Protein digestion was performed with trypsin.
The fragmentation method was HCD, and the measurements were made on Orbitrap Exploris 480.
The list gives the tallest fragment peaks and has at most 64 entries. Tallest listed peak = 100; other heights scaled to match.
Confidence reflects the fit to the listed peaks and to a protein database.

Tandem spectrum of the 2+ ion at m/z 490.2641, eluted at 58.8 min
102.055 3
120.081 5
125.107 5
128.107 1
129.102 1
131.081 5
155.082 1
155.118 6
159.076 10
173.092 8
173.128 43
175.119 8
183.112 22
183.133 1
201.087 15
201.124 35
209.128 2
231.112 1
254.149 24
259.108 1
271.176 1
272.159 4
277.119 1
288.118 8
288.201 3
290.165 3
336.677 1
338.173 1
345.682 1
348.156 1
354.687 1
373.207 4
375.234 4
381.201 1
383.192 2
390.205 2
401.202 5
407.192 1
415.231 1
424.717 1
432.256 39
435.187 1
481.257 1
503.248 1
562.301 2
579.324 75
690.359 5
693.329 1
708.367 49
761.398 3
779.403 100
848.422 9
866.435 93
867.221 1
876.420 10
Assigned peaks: immonium E at 102.055 | immonium F at 120.081 | internal SA-CO at 131.081 | internal SA at 159.076 | internal AE-CO at 173.092 | a2 at 173.128 | y1 at 175.119 | b2-H2O at 183.112 | internal AE at 201.087 | b2 at 201.124 | b3-H2O at 254.149 | internal EF-H2O at 259.108 | y2-NH3 at 271.176 | b3 at 272.159 | internal EF at 277.119 | internal SAE at 288.118 | y2 at 288.201 | y5++ at 290.165 | y6-H2O++ at 345.682 | internal AEF at 348.156 | y6++ at 354.687 | a4 at 373.207 | y3 at 375.234 | y7-H2O++ at 381.201 | b4-H2O at 383.192 | y7++ at 390.205 | b4 at 401.202 | y4-NH3 at 415.231 | y8-H2O++ at 424.717 | y4 at 432.256 | internal SAEF at 435.187 | precursor-H2O++ at 481.257 | y5-NH3 at 562.301 | y5 at 579.324 | y6-H2O at 690.359 | y6 at 708.367 | y7-H2O at 761.398 | y7 at 779.403 | y8-H2O at 848.422 | y8 at 866.435
Plausible peptides:
1. LSAEFGSLR (99%)
Molecular formula: C43H70N12O14 | Monoisotopic mass: 978.5134 Da | Error: +0.2 ppm | Intensity explained: 94% | Neutral mass: 978.514 Da